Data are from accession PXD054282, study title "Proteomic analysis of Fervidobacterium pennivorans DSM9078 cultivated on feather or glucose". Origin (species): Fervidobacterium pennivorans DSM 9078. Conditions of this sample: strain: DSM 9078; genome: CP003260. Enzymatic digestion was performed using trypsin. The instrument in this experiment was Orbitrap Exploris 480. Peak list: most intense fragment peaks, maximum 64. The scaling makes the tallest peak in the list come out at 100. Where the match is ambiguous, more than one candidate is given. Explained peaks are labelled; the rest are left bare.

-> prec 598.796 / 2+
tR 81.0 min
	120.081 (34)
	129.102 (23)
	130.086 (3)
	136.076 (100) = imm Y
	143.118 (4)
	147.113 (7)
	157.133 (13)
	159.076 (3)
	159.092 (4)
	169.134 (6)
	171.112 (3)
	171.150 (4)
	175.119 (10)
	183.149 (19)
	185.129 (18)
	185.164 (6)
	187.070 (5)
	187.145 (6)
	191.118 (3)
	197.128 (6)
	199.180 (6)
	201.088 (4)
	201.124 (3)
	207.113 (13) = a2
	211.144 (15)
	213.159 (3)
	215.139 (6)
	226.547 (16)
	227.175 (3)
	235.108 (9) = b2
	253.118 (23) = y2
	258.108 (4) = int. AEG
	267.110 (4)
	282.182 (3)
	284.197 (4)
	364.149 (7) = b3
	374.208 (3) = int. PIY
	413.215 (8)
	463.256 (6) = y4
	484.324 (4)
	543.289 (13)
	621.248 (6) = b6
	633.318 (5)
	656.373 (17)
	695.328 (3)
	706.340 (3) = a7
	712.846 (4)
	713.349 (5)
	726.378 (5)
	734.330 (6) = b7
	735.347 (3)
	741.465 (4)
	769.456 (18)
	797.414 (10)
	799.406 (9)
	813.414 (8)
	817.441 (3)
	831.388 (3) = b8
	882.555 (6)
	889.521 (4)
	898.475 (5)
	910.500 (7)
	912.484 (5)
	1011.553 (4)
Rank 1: AYEAEGIPIYA
Confidence in the match: 0.75